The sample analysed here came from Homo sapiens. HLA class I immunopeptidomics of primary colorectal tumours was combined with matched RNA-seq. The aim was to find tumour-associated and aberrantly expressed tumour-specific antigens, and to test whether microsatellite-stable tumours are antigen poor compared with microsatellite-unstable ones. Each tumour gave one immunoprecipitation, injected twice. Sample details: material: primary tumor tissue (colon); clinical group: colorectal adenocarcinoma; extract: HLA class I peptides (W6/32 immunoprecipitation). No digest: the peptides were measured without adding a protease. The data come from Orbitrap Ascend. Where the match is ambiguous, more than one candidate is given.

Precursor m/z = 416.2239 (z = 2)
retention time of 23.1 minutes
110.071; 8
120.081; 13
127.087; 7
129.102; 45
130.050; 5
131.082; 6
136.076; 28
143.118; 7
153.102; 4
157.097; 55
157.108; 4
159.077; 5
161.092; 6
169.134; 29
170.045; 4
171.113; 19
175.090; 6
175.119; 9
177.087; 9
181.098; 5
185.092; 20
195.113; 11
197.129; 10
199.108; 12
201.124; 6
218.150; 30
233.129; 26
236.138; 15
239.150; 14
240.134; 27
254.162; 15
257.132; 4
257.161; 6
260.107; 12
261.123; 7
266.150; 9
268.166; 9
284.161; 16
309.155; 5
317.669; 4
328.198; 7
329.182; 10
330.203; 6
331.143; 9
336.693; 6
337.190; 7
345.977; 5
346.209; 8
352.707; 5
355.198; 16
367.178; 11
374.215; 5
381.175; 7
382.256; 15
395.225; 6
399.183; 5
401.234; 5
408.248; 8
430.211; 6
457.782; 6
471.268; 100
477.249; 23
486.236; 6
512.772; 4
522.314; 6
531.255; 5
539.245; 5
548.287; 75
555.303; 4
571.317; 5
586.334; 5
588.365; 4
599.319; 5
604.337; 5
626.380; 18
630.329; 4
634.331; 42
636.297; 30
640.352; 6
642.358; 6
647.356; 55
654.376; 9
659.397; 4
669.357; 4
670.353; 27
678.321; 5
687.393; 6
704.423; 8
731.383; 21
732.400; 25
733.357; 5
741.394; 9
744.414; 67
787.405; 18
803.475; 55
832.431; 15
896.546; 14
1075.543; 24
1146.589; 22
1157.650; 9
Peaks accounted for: a2 157.097 | b2 185.092 | y2-17 201.124 | y2 218.150 | b3-18 266.150 | internal-PVA 268.166 | b3 284.161 | y3-18 328.198 | y3-17 329.182 | internal-AMQ 331.143 | b4-18 337.190 | y3 346.209 | b4 355.198 | internal-VAMQ 430.211 | y4 477.249 | b5 486.236 | y5-17 531.255 | y5 548.287 | y6-17 630.329 | y6 647.356 | y7 744.414
Sequence: SPVAMQKA
Conf.: near certain
Other candidates: -
Theoretical neutral mass: 830.4320 Da; Mass error: +1.5 ppm; Share of listed intensity explained: 31%; Bonds covered: 6 of 7; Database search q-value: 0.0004; From protein: Vinculin (VCL, P18206); Order not shown by the fragments: K7-A8